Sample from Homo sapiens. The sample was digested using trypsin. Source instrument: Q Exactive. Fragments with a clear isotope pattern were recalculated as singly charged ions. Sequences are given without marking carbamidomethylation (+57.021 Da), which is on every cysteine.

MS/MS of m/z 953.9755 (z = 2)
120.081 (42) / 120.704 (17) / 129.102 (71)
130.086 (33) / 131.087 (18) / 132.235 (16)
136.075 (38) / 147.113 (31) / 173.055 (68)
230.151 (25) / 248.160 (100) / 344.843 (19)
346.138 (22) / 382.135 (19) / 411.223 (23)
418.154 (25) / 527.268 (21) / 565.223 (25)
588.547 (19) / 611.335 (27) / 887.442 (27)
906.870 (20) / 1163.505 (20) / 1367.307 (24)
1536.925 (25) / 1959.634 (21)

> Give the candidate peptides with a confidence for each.
1. [+43.0058]-ETSGFVDKLFESLYTK, probability 0.90

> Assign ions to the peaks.
y1	147.113
y2	248.160
y3	411.223
y5	611.335
y7	887.442
b1	173.055
b4	418.154
b5	565.223
y1-H2O	129.102
y1-NH3	130.086
y2-H2O	230.151
Imm-F	120.081
Imm-Y	136.075